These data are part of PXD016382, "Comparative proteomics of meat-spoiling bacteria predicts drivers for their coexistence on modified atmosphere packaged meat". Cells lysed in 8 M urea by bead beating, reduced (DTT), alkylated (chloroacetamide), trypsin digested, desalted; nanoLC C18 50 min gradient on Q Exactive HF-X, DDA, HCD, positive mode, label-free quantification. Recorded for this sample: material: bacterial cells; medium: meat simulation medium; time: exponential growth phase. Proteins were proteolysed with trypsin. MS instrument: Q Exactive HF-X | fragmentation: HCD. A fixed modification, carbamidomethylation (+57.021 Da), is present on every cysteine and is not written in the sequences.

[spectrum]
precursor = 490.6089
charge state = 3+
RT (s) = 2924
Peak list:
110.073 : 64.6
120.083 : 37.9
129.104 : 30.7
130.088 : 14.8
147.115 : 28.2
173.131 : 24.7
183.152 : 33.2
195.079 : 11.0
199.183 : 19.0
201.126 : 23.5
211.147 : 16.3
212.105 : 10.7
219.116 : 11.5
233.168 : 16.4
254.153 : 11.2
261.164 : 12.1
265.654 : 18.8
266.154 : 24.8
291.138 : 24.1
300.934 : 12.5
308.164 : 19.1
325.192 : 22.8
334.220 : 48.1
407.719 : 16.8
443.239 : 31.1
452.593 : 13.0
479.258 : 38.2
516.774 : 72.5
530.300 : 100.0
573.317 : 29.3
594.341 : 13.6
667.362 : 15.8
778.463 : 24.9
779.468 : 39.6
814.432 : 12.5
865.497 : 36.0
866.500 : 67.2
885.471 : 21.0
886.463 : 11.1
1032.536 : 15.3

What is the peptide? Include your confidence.
NPIIFAFHPSAQK
How sure: 99%

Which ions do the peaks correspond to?
imm(H) (110.073), imm(F) (120.083), y1-H2O (129.104), y1-NH3 (130.088), y1 (147.115), int PI-CO (183.152), b2-NH3 (195.079), int PI (211.147), b2 (212.105), int FA (219.116), int IF-CO (233.168), int IF (261.164), y5^2+ (265.654), b3-NH3 (308.164), b3 (325.192), y7^2+ (407.719), y8^2+ (443.239), y12^3+ (452.593), y9^2+ (516.774), y5 (530.300), y10^2+ (573.317), y6 (667.362), y7 (814.432), y8 (885.471), y9 (1032.536)